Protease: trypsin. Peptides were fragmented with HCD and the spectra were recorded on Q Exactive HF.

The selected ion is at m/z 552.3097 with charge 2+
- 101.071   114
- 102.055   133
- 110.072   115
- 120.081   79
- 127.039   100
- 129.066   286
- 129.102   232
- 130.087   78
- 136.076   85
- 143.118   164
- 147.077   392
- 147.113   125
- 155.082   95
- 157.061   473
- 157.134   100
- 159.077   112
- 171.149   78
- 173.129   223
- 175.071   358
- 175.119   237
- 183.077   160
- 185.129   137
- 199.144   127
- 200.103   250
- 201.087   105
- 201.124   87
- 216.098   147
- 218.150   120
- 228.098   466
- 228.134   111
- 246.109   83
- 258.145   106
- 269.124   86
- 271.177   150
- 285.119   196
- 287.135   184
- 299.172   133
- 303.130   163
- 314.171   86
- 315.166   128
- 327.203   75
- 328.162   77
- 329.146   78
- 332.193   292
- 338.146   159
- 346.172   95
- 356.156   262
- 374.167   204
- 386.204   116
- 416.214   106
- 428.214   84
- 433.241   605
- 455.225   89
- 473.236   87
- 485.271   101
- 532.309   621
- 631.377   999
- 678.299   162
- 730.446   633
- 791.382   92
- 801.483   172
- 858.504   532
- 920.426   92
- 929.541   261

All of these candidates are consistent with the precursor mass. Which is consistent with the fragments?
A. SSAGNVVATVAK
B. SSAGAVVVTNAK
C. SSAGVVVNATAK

B fits best.

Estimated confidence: 0.99
Peaks accounted for: 631.38 [y6], 730.45 [y7], 532.31 [y5], 433.24 [y4], 858.50 [y9], 157.06 [b2-18], 228.10 [b3-18], 147.08 [a2], 175.07 [b2], 332.19 [y3], 129.07 [int AG], 356.16 [b5-18], 929.54 [y10], 200.10 [int AGA], 129.10 [y1-18], 374.17 [b5], 285.12 [b4-18], 287.14 [int TNA], 801.48 [y8], 303.13 [b4], 216.10 [int TN], 299.17 [int AGAV], 315.17 [y3-17], 199.14 [int VV], 147.11 [y1], 218.15 [y2], 386.20 [int VTNA], 101.07 [int AG-28], 159.08 [int SA], 228.13 [int GAV], 416.21 [y4-17], 346.17 [a5], 455.23 [b6-18], 473.24 [b6], 201.12 [y2-17], 269.12 [int TNA-18], 246.11 [b3], 130.09 [y1-17], 171.15 [int VV-28], 327.20 [int GAVV]